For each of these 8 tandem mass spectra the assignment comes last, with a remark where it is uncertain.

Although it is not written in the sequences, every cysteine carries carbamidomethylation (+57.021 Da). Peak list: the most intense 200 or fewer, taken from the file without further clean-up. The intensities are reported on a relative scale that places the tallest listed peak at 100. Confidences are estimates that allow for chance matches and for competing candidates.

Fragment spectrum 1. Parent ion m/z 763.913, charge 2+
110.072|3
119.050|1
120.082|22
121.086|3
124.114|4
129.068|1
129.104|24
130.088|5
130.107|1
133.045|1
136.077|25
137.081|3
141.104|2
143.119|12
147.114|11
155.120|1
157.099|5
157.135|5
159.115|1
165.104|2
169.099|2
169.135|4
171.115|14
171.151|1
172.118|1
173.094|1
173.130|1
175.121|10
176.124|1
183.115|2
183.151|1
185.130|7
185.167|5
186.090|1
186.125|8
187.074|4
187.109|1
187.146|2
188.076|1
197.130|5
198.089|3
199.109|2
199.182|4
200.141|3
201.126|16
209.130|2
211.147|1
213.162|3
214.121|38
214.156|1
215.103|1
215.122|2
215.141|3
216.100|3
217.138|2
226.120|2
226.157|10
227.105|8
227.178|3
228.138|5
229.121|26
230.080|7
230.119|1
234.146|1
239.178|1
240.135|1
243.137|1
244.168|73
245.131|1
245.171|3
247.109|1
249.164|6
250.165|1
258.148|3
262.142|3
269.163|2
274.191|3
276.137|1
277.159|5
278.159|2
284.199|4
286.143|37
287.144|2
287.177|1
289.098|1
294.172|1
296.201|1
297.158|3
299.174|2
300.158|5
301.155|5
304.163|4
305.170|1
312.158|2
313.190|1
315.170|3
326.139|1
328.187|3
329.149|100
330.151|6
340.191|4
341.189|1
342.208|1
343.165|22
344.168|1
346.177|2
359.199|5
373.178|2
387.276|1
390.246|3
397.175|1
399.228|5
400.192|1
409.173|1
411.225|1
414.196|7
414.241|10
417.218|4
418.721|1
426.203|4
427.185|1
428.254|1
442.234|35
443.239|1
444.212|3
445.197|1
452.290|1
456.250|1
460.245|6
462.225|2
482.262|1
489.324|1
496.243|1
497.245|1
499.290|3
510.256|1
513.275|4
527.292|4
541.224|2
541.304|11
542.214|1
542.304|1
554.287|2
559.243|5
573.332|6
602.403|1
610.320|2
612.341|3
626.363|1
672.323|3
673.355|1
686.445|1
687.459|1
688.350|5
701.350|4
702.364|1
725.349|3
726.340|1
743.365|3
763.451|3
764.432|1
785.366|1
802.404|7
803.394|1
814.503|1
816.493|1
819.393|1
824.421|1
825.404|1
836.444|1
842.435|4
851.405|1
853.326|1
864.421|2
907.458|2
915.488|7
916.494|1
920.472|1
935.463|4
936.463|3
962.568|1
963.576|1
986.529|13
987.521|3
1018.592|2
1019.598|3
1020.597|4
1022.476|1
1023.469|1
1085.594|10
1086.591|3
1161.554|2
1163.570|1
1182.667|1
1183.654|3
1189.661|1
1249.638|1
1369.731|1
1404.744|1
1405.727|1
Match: (ac)-GIDIVAINDLTDPK as its M+1 isotope
Reliability: secure, 99%
Labelled peaks:
y2 244.168
y4-18 442.234
y1-18 129.104
int(IND) 343.165
y9 986.529
y1 147.114
y10 1085.594
y2-18 226.157
int(AIND) 414.196
y8 915.488
y7 802.404
a2 185.130
y5 573.332
y4 460.245
y3 359.199
y1-17 130.088
int(DIVA) 399.228
a3 300.158
int(IVA) 284.199
y2 iso1 245.171
y9 iso1 987.521
int(DIV) 328.187
y10 iso1 1086.591
int(NDLT) 444.212
int(AIN) 299.174
y4-18 iso1 443.239
y8 iso1 916.494
y7 iso1 803.394
y3-18 341.189
int(IDI) 342.208
int(IND) iso1 344.168
int(DLTD) 445.197
int(INDL) 456.250
y1-18 iso1 130.107

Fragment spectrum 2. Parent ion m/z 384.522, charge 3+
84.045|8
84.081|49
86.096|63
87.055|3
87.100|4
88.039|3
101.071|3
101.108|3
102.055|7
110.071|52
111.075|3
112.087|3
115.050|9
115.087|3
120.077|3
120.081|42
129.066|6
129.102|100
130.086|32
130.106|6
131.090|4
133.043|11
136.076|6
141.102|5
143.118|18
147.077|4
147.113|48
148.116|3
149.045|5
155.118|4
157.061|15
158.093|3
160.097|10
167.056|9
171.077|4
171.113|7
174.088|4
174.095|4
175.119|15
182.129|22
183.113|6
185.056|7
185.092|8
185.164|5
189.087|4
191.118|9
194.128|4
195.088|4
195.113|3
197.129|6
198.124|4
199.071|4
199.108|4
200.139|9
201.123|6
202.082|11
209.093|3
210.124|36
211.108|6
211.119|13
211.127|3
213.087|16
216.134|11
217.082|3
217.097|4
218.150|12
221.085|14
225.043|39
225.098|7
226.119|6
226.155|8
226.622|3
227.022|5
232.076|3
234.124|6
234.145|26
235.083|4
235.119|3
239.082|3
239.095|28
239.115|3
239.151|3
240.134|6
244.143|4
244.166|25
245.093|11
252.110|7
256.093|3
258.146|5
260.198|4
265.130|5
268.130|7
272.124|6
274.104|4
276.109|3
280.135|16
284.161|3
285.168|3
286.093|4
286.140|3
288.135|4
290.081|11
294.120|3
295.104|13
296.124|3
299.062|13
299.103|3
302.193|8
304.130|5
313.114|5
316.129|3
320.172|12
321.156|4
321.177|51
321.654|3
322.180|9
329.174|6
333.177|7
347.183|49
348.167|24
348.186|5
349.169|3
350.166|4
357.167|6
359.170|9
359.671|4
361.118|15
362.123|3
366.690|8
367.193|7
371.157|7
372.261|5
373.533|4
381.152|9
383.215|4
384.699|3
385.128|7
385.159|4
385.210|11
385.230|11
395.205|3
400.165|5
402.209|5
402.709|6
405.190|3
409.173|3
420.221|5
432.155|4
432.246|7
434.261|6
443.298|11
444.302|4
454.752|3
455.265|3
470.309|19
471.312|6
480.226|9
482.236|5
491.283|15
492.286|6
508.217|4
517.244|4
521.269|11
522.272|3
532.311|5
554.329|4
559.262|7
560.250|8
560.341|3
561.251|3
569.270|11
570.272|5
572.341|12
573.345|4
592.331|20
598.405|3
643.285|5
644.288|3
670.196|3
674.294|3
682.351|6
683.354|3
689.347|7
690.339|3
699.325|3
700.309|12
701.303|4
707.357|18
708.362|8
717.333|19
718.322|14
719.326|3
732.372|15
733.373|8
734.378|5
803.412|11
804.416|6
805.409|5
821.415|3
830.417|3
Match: SNFACEAKPK
Reliability: secure, 99%
Labelled peaks:
y1-18 129.102
imm K-17 84.081
y1 147.113
imm F 120.081
y1-17 130.086
y2 244.166
y6 732.372
y5 572.341
imm C(cam) 133.043
b2 202.082
y7 803.412
y4 443.298
y6 iso1 733.373
y6^2 366.690
imm E-18 84.045
y2-18 226.155
b2-17 185.056
imm E 102.055
y6^2 iso1 367.193
y1-18 iso1 130.106
y7 iso1 804.416
y7 iso2 805.409
y3 372.261
y7^2 402.209
y6 iso2 734.378
y4 iso1 444.302
a2 174.088
a3 321.156
y5-18 554.329
y5 iso1 573.345
y1-17 iso1 131.090
y1 iso1 148.116
imm K 101.108
imm N 87.055

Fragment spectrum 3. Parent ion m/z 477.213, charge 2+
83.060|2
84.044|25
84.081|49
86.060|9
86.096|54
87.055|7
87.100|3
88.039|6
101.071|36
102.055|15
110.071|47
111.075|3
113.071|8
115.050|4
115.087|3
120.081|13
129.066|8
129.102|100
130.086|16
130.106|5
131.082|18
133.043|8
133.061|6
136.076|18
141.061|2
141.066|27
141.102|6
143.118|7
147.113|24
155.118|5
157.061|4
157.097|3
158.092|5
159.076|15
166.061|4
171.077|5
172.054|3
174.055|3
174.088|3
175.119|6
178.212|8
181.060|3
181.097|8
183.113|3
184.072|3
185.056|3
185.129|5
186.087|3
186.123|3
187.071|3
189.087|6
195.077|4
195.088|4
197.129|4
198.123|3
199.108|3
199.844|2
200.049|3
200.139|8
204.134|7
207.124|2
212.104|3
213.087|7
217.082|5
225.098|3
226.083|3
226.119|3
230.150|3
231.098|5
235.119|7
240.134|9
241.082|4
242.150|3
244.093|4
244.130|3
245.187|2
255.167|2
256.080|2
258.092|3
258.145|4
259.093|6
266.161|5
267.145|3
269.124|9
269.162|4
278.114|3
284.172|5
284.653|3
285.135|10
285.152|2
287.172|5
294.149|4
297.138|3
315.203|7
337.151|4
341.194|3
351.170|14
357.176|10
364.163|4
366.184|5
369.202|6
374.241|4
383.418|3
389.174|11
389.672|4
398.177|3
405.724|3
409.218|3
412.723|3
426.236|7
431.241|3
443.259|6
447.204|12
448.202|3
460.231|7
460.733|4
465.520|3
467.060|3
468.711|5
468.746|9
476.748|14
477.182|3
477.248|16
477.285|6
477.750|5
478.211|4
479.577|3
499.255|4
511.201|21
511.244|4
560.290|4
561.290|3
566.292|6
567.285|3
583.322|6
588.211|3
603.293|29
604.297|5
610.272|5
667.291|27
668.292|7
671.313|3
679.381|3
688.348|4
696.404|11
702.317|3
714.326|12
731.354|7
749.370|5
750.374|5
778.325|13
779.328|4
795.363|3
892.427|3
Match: GTQGVCGM(ox)K
Reliability: secure, 99%
Labelled peaks:
y1-18 129.102
imm K-17 84.081
imm Q 101.071
y6-64 603.293
b2-18 141.066
y6 667.291
imm Q-17 84.044
y1 147.113
y4 511.201
a2 131.082
y1-17 130.086
b2 159.076
y3 351.170
y7-17 778.325
y4-64 447.204
b3-18 269.124
imm C(cam) 133.043
y7-64 731.354
y6 iso1 668.292
y5 610.272
y3-64 287.172
y6-64 iso1 604.297
y1-18 iso1 130.106
y7-64^2 366.184
y7-17 iso1 779.328
y2 294.149
y2-64 230.150
y4-64 iso1 448.202
y7^2 398.177

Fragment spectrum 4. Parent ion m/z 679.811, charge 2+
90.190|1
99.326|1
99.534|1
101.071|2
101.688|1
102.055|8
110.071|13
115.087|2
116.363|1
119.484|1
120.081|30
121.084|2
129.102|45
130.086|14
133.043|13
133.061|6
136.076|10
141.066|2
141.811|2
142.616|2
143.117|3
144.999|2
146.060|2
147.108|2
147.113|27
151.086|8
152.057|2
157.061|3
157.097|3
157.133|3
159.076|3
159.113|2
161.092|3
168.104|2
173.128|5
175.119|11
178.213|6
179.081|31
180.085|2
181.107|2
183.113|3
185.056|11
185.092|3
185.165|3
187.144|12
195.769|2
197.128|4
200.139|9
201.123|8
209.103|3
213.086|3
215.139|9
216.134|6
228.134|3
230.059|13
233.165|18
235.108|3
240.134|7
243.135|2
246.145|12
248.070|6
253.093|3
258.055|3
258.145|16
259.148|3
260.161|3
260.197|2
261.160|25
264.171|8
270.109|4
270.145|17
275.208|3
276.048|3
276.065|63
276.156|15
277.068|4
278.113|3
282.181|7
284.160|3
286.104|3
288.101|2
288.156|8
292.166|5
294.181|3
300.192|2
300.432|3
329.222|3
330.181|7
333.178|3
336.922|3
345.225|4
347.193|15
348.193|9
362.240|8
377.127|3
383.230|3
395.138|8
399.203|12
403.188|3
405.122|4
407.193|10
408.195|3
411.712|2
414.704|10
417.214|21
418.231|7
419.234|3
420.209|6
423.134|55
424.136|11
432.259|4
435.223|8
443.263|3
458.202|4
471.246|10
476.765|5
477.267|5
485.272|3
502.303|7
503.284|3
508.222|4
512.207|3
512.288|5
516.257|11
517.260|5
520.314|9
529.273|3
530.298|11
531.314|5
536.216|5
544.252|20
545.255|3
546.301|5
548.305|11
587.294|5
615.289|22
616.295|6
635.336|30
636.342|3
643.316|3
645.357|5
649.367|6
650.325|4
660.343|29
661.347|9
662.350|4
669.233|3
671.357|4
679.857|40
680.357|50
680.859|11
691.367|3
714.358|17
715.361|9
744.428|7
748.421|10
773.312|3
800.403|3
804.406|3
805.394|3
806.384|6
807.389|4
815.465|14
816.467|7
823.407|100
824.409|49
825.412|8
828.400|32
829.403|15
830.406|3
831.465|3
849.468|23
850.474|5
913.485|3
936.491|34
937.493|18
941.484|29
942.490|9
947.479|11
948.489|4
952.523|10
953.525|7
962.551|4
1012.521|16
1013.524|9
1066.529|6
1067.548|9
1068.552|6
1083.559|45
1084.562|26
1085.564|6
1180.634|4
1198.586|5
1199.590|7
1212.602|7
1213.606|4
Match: CDFIYNNSGIR
Reliability: secure, 99%
Labelled peaks:
y7 823.407
b2 276.065
b3 423.134
y7 iso1 824.409
y9 1083.559
y8 936.491
imm F 120.081
y6 660.343
y9 iso1 1084.562
y8 iso1 937.493
int(SGI) 258.145
a1 133.043
b3 iso1 424.136
y1 175.119
imm Y 136.076
y6 iso1 661.347
a3 395.138
y7 iso2 825.412
int(SGI-18) 240.134
y10 iso1 1199.590
y7-17 806.384
y9-17 1066.529
a2 248.070
y9 iso2 1085.564
y5 546.301
y10 1198.586
b4 536.216
y4 432.259
b2 iso1 277.068
b3-18 405.122
y7-17 iso1 807.389
y6 iso2 662.350
a4 508.222
y3 345.225
y5-17 529.273
y7-18 805.394
b2-18 258.055
y6-17 643.316
int(SGI) iso1 259.148
imm F iso1 121.084

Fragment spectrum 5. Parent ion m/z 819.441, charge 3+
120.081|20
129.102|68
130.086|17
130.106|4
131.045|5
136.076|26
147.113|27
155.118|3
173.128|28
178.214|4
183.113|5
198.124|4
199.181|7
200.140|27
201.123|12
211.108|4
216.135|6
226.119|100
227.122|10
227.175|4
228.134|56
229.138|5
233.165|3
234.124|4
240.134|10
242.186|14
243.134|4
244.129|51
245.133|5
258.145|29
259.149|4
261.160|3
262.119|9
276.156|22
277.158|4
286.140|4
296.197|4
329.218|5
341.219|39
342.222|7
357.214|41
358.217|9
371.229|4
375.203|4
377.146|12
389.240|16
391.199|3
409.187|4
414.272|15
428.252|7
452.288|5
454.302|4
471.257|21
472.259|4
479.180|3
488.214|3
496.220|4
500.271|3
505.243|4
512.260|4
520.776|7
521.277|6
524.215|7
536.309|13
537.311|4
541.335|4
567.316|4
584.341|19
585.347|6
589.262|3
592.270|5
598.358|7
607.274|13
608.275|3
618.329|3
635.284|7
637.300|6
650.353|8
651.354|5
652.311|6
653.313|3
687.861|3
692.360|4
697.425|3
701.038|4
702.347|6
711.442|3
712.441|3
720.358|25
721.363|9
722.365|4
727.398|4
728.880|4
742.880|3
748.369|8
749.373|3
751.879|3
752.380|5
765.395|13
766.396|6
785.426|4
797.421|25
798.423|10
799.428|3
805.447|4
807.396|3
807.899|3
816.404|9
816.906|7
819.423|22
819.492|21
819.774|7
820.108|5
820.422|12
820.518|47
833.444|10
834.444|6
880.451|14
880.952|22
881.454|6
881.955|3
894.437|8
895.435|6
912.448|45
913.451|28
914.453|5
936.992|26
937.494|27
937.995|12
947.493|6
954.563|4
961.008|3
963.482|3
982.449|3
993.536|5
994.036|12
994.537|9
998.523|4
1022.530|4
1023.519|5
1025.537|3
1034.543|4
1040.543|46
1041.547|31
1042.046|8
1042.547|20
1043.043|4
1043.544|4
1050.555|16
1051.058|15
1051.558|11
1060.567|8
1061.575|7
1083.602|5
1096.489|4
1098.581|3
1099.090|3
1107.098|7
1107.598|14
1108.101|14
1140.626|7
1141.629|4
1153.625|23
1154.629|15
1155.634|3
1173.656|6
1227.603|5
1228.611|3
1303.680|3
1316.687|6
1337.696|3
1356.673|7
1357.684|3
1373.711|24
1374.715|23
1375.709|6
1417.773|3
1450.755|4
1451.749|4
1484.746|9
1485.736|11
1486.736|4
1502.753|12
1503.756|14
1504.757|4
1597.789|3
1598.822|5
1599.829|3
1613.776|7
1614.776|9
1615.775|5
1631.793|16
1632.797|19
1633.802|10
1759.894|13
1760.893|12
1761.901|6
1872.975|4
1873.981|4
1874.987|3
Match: (ac)-SILN(deam)ILKEEGYIKDFNFLEK
Reliability: secure, 99%
Labelled peaks:
y1-18 129.102
int(KD) 244.129
y8 1040.543
y7 912.448
int(IKD) 357.214
y8 iso1 1041.547
y2-18 258.145
y7 iso1 913.451
y15^2 iso1 937.494
y1 147.113
imm Y 136.076
y15^2 936.992
y6 797.421
y11 1373.711
y9 1153.625
y11 iso1 1374.715
y14^2 iso1 880.952
y2 276.156
y8 iso2 1042.547
imm F 120.081
y13 iso1 1632.797
y1-17 130.086
y13 1631.793
y3 389.240
y9 iso1 1154.629
y18^2 iso1 1108.101
int(LK) 242.186
y12 iso1 1503.756
y14^2 880.451
y18^2 1107.598
y14 1759.894
y4 536.309
y15^2 iso2 937.995
y16^2 iso1 994.036
int(DFN) 377.146
y14 iso1 1760.893
y12 1502.753
y12-17 1485.736
y13 iso2 1633.802
y6 iso1 798.423
y13-17 1614.776
int(FN) 262.119
y12-18 1484.746
y13^2 816.404
int(IKD) iso1 358.217
y16^2 iso2 994.537
y7-18 894.437
y5 650.353
y11-17 1356.673
y13^2 iso1 816.906
y8^2 520.776
int(IL-28) 199.181
y13-18 1613.776
int(DFNF) 524.215
b10 1140.626
y11 iso2 1375.709
y7-18 iso1 895.435
y14^2 iso2 881.454
int(KD-28) 216.135
y8^2 iso1 521.277
y10 1316.687
y14 iso2 1761.901
y12^2 iso1 752.380
y16^2 993.536
int(KD) iso1 245.133
y13-17 iso1 1615.775
b9 1083.602
y8-17 1023.519
y5 iso1 651.354
y7 iso2 914.453
y12 iso2 1504.757
b10 iso1 1141.629
int(IL) 227.175
y2-18 iso1 259.149
int(NFL) 375.203
int(YI) 277.158
int(FN-28) 234.124
y15 1872.975
y12-17 iso1 1486.736
y15 iso1 1873.981
int(FNF) 409.187
y1-18 iso1 130.106
y17^3 701.038
y8 iso3 1043.544
b8 954.563
y4 iso1 537.311
b2 243.134
y3-18 371.229
b17^2 1034.543
int(KDFN) 505.243
y8-17^2 512.260
y8-18 1022.530
int(LKEE) 500.271
b16^2 961.008
y18-18^2 iso1 1099.090
int(FL) 261.160
y12-18^2 742.880
int(FL-28) 233.165
int(KDF) 391.199
b17-18^2 1025.537
y18-18^2 1098.581
y11-17 iso1 1357.684
int(EEGY) 479.180
y6 iso2 799.428
y13-18^2 807.396
b11 1303.680
y12^2 751.879
y9 iso2 1155.634
y13-18^2 iso1 807.899
y14^2 iso3 881.955
y15 iso2 1874.987

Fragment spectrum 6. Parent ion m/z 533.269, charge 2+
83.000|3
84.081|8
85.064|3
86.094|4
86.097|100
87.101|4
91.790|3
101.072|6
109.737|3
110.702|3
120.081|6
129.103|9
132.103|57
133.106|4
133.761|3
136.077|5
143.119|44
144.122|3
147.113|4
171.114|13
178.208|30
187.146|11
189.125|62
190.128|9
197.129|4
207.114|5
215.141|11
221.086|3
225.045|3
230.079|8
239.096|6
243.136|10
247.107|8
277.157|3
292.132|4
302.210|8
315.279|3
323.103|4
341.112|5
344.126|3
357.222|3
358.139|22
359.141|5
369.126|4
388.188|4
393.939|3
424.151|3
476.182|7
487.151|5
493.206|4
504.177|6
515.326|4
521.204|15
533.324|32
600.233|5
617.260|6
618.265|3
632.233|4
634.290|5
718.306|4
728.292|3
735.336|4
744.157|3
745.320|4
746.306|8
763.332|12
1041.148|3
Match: unidentified

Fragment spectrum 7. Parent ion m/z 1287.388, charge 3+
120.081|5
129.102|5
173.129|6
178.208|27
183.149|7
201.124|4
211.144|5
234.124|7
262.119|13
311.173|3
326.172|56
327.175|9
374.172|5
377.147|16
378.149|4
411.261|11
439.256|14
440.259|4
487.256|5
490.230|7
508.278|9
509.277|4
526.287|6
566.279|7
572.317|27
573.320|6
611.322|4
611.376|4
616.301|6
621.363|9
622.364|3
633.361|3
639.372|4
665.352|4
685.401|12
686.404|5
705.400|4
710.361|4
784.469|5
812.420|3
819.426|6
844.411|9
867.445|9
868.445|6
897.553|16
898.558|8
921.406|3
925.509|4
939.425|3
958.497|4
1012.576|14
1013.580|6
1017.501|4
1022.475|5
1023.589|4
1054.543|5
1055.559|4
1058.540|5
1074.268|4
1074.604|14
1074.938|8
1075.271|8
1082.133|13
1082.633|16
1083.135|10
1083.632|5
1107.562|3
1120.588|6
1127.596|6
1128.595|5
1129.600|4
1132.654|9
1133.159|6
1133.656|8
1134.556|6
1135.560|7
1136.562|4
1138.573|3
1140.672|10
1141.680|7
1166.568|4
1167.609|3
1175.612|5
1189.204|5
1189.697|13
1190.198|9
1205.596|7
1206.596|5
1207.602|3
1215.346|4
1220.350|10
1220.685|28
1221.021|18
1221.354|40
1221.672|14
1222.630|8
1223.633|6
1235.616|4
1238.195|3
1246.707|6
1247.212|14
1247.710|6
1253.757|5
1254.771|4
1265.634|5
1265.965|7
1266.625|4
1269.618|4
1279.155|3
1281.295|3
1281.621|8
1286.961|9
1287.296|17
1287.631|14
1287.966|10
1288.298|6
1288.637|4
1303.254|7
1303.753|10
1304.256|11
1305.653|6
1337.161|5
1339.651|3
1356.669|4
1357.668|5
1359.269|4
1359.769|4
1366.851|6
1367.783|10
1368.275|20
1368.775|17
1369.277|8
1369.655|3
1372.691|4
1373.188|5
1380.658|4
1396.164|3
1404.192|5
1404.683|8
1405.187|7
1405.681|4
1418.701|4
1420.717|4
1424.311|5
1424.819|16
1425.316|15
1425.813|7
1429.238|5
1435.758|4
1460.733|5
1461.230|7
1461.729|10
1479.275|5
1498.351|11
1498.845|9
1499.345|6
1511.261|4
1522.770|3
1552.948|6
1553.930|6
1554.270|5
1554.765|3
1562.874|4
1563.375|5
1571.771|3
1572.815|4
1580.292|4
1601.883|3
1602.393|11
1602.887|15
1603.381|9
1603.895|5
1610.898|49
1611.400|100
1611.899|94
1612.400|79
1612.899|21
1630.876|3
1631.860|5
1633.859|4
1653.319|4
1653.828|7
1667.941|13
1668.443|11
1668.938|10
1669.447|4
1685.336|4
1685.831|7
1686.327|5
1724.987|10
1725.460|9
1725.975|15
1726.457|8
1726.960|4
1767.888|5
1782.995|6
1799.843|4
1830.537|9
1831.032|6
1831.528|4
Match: SLPLDLPEFIELDLTPVNKGDSVLLKDLVLPSNVR as its M+1 isotope
Reliability: probable, 90%
Labelled peaks:
y29^2 iso1 1611.400
y29^2 iso2 1611.899
y29^2 iso3 1612.400
int(PLD) 326.172
y29^2 1610.898
y33^3 iso3 1221.354
y33^3 iso1 1220.685
y5 572.317
y33^3 iso2 1221.021
y8 897.553
b26^2 iso1 1424.819
y20^2 iso1 1082.633
y29-17^2 iso1 1602.887
b26^2 iso2 1425.316
y16 iso1 1725.975
int(LPLD) 439.256
y23^2 iso1 1247.212
y9 1012.576
y20^2 1082.133
y22^2 iso1 1189.697
y6 685.401
y29-17^2 1602.393
b4 411.261
y24^2 iso2 1304.256
y16 1724.987
y33^3 1220.350
y24^2 iso1 1303.753
y10 1140.672
y20^2 iso2 1083.135
int(PLD) iso1 327.175
b5-18 508.278
b6-18 621.363
y22^2 iso2 1190.198
y21^2 1132.654
y29-17^2 iso2 1603.381
y8 iso1 898.558
y21^2 iso2 1133.656
y24^2 1303.254
y10 iso1 1141.680
b26^2 iso3 1425.813
y5 iso1 573.320
b5 526.287
y23^2 iso2 1247.710
y21^2 iso1 1133.159
a2 173.129
y14 1552.948
y9 iso1 1013.580
y14 iso1 1553.930
int(PEFIE) 616.301
y23^2 1246.707
y12 1366.851
y22^2 1189.204
y11 1253.757
int(LPEF) 487.256
y6 iso1 686.404
y7 784.469
b26^2 1424.311
int(PEF) 374.172
y20^2 iso3 1083.632
imm F 120.081
y29-17^2 iso3 1603.895
y11 iso1 1254.771
y16 iso2 1726.960
b2 201.124
b5-18 iso1 509.277
a6 611.376
y25-17^2 iso1 1359.769
y25-17^2 1359.269
int(PVNKGD) 611.322
int(LPLD) iso1 440.259
b6 639.372
int(PLDLPE) 665.352
b6-18 iso1 622.364
int(PVN) 311.173
y29-18^2 1601.883

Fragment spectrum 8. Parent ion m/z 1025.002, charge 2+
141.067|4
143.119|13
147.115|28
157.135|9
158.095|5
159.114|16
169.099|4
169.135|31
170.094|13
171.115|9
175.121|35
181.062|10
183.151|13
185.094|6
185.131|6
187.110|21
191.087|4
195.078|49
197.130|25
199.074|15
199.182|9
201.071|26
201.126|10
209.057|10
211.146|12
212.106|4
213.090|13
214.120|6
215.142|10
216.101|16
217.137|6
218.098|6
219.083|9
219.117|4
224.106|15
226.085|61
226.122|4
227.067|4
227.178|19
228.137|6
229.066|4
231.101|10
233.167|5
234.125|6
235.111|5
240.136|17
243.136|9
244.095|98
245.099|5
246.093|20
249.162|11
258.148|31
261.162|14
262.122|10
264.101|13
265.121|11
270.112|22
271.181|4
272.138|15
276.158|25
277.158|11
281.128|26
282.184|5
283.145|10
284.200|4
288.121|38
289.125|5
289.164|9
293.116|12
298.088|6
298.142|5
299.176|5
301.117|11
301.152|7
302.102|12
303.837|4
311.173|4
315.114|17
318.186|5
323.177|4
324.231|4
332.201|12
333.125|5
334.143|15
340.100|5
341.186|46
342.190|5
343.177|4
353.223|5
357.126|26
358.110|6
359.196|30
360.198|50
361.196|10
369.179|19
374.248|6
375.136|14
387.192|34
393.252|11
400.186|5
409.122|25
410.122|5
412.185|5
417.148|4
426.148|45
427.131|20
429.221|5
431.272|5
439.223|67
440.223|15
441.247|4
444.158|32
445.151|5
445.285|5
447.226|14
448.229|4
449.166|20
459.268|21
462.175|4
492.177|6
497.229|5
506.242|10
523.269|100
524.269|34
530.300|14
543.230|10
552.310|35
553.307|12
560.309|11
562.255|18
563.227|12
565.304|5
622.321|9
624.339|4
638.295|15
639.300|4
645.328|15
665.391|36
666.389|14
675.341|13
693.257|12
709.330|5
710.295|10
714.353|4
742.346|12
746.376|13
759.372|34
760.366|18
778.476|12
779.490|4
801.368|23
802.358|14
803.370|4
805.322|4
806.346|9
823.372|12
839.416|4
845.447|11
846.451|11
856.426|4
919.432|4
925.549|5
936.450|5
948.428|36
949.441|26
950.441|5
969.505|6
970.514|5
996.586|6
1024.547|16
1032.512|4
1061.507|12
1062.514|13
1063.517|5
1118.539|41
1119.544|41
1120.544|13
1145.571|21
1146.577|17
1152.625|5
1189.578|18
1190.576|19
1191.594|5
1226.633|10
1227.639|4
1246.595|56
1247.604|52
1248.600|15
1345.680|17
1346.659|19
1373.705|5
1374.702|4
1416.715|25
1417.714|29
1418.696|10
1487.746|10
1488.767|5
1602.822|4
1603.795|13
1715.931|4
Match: (ac)-PLLS(ph)VAVGAGLFYDYANR as its M+1 isotope
Reliability: secure, 99%
Labelled peaks:
y4 523.269
y11 1246.595
y11 iso1 1247.604
y3 360.198
y9 1118.539
y9 iso1 1119.544
y7 948.428
y1 175.121
y4 iso1 524.269
y13 iso1 1417.714
y7 iso1 949.441
y13 1416.715
y6 801.368
y10 iso1 1190.576
y10 1189.578
y12 1345.680
y11 iso2 1248.600
y2-17 272.138
y5 638.295
y6 iso1 802.358
y8 iso1 1062.514
y9 iso2 1120.544
y8 1061.507
y13 iso2 1418.696
y3 iso1 361.196
y4-17 506.242
y2 289.164
int(AVG) 228.137
b10-18 969.505
y1-17 158.095
b10-18 iso1 970.514
y8 iso2 1063.517
y7 iso2 950.441
y3-18 342.190
int(GLF) 318.186
int(AVGA) 299.176
y10 iso2 1191.594
y5 iso1 639.300
y6 iso2 803.370
y3-17 343.177

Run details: The sample originates from Borreliella burgdorferi.